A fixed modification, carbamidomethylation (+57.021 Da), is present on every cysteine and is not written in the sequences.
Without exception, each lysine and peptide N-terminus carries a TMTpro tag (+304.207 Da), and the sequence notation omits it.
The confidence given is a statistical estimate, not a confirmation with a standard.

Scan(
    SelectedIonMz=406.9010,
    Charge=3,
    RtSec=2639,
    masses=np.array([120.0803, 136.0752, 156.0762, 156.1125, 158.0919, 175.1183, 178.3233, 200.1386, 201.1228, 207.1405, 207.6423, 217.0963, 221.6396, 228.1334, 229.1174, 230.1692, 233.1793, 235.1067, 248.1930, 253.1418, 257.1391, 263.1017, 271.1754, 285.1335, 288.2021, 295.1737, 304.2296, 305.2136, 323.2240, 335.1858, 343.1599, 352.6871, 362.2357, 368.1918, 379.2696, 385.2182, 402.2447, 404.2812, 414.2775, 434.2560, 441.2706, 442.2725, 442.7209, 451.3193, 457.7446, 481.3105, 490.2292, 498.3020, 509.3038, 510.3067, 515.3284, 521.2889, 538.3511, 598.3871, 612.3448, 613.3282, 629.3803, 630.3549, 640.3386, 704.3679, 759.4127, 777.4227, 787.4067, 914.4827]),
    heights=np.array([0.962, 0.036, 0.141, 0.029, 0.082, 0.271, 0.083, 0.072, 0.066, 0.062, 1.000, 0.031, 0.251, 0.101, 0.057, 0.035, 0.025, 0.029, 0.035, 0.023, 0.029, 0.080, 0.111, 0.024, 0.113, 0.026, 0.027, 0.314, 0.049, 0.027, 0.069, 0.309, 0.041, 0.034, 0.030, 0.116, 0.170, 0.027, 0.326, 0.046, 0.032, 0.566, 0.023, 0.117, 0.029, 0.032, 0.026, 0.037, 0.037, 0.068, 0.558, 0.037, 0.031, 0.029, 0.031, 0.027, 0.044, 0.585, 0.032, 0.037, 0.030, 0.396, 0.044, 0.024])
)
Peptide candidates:
  HFDLNLR [99%]
Mass error: -2.4 ppm
Matched intensity: 71%
Protein's organism: Homo sapiens
Precursor neutral mass: 1217.681 Da
Order taken from the database: none
Peaks accounted for: 120.0803 Imm-F, 158.0919 y1-NH3+, 175.1183 y1+, 200.1386 int LN-CO, 201.1228 int DL-CO, 221.6396 b1++, 228.1334 int LN, 229.1174 int DL, 235.1067 int FD-CO, 263.1017 int FD, 271.1754 y2-NH3+, 288.2021 y2+, 295.1737 b2++, 305.2136 intact tag, 343.1599 int DLN, 352.6871 b3++, 385.2182 y3-NH3+, 402.2447 y3+, 414.2775 a1+, 442.2725 b1+, 490.2292 int FDLN, 498.3020 y4-NH3+, 515.3284 y4+, 612.3448 y5-H2O+, 613.3282 y5-NH3+, 630.3549 y5+, 704.3679 b3+, 759.4127 y6-H2O+, 777.4227 y6+

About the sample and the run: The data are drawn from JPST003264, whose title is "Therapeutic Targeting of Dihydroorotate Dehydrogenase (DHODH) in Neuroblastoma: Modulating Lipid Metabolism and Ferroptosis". Species: Homo sapiens. Recorded for this sample: strain: SK-N-BE(2)C; material: cells; medium: DMEM with 10% fetal bovine serum; mixed conditions: Regorafenib vs DMSO vehicle, DHODH shRNA knockdown vs LacZ control; fraction: fraction 7. The digest was prepared with trypsin. For these measurements the instrument was Orbitrap Fusion Lumos and fragmentation was done by HCD.